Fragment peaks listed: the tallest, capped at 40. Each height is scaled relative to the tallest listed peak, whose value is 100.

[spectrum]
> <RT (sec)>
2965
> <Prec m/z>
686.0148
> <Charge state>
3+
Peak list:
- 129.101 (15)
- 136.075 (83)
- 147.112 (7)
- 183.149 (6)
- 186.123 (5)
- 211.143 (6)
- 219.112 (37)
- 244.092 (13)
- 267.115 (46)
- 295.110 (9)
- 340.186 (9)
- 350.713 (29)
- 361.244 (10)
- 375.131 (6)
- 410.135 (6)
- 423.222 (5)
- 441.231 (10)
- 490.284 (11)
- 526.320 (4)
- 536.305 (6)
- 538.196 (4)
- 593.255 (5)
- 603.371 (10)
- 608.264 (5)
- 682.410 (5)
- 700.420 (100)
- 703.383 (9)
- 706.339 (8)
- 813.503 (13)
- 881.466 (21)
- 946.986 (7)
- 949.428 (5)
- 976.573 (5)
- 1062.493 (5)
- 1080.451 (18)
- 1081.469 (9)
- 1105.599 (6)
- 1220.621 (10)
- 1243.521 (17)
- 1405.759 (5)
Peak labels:
129.10  y1-H2O
136.08  imm(Y)
147.11  y1
183.15  internal LP-CO
186.12  internal GK
211.14  internal LP
244.09  internal DQ
267.12  a2
295.11  b2
340.19  internal PLE
350.71  y6 2+
361.24  y3
375.13  internal MDQ
410.14  b3
441.23  internal PLET
490.28  y4
538.20  b4
603.37  y5
682.41  y6-H2O
700.42  y6
703.38  y12 2+
813.50  y7
881.47  y15 2+
946.99  y16 2+
976.57  y8
1080.45  b9
1105.60  y9
1220.62  y10
1243.52  b10
1405.76  y12
Sequence: YMDQLGKDEYLPLETLK (prob. 0.99)
Elemental formula: C93H146N20O30S
Mass error: -0.4 ppm
Backbone bonds with an ion: 14 of 16
Protein: Cyclin-dependent kinase 1 (cdk-1, P34556)
Protein's organism: Caenorhabditis elegans
Observed mass: 2055.023 Da
Order not fixed by the main ion series: G6-K7, T15-L16

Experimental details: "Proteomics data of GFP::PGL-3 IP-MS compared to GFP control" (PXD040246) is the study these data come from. Sample from Caenorhabditis elegans. Recorded for this sample: material: embryos; treatment: heat stress (26 °C); extract: GFP-Trap immunoprecipitation. Cleavage enzyme: trypsin. The spectra come from Orbitrap Exploris 480, and fragmentation was by HCD.